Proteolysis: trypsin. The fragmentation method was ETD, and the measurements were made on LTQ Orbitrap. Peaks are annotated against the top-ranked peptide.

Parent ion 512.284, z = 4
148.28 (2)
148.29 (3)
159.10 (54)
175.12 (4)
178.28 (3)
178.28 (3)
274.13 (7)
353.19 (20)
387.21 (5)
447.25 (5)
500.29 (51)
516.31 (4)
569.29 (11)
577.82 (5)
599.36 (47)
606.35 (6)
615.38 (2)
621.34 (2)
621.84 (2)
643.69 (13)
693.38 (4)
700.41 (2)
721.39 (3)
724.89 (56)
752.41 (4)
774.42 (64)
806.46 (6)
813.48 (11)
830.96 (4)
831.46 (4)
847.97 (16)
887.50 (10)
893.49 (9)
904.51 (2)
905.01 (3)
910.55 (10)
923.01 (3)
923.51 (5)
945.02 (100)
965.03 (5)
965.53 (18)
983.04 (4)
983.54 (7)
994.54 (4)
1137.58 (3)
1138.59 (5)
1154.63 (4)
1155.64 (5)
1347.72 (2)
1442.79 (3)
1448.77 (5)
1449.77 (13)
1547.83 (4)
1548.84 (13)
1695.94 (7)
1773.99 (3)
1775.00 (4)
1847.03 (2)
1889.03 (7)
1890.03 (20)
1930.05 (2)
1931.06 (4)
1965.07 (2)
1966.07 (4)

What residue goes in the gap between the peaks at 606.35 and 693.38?
The gap amounts to 87.03; the matching residue is serine (S) at residue mass 87.03.

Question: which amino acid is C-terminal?
Arginine, i.e. R.

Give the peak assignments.
159.10 z1, 175.12 y1, 274.13 z2, 353.19 c3, 387.21 z3, 447.25 c8++, 500.29 z4, 516.31 y4, 569.29 c10++, 577.82 z10++, 599.36 z5, 606.35 c5, 615.38 y5, 621.34 z11++, 621.84 z11++ 13C, 643.69 z17+++, 693.38 c6, 700.41 z6, 721.39 z13++, 724.89 c13++, 774.42 c14++, 806.46 c7, 813.48 y7, 830.96 c15++, 831.46 c15++ 13C, 847.97 z15++, 887.50 c16++, 893.49 c8, 910.55 z8, 945.02 c17++, 965.03 z17++, 1137.58 c10, 1154.63 z10, 1155.64 z10+H, 1347.72 c12, 1442.79 z13+H, 1448.77 c13, 1547.83 c14, 1695.94 z15+H, 1773.99 c16, 1775.00 c16 13C, 1889.03 c17, 1930.05 z17+H, 1931.06 z17+H 13C

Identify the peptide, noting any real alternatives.
THPRPSISM[Oxidation]PLPTVLLDR
Estimated confidence: 0.99

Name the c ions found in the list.
c3, c5, c6, c7, c8, c10, c12, c13, c14, c15, c16 and c17.